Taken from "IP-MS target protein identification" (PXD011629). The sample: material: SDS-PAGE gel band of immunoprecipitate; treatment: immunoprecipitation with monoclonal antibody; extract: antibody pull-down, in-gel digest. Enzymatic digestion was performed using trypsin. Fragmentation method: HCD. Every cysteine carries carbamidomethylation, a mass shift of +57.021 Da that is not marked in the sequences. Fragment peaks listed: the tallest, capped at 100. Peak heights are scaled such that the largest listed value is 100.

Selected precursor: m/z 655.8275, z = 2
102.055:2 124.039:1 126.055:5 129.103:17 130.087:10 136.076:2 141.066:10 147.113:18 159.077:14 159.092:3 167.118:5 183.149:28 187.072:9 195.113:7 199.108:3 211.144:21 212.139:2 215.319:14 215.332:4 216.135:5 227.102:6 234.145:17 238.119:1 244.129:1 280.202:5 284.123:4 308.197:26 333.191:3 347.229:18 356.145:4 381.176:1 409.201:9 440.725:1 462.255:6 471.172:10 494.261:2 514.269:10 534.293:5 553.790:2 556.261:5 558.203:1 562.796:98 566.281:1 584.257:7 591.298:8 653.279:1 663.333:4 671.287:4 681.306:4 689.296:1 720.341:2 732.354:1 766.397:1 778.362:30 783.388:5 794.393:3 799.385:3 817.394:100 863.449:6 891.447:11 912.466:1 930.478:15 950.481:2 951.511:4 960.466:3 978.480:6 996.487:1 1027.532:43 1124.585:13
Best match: GEPPLPEEDLSK, 90% / GEPPLPEEDISK, 10%
The I/L forms fit the peaks equally well.
Modified residues: none
Chemical formula: C57H91N13O22
Calculated monoisotopic mass: 1309.6402 Da
Error: +0.2 ppm
Intensity explained: 81%
Backbone bonds with an ion: 10 of 11
Neutral mass: 1309.640 Da
Peak assignments for the first candidate: 817.394 -> y(7), 562.796 -> y(10)++, 1027.532 -> y(9), 183.149 -> internal-PL-CO, 308.197 -> internal-PPL, 211.144 -> internal-PL, 147.113 -> y(1), 347.229 -> y(3), 129.103 -> y(1)-H2O, 234.145 -> y(2), 930.478 -> y(8), 159.077 -> a(2), 1124.585 -> y(10), 130.087 -> y(1)-NH3, 471.172 -> internal-PEED, 514.269 -> y(9)++, 409.201 -> y(7)++, 187.072 -> b(2), 591.298 -> y(5), 195.113 -> internal-PP, 584.257 -> internal-PEEDL, 227.102 -> internal-EP, 462.255 -> y(4), 167.118 -> internal-PP-CO, 534.293 -> internal-PPLPE, 216.135 -> y(2)-H2O, 663.333 -> internal-PPLPEE, 671.287 -> internal-PEEDLS, 356.145 -> internal-PEE, 284.123 -> b(3), 681.306 -> internal-PLPEED, 199.108 -> internal-EP-CO, 799.385 -> y(7)-H2O, 720.341 -> y(6), 553.790 -> y(10)-H2O++, 494.261 -> b(5), 102.055 -> E immonium, 566.281 -> internal-PLPEE, 381.176 -> b(4), 912.466 -> y(8)-H2O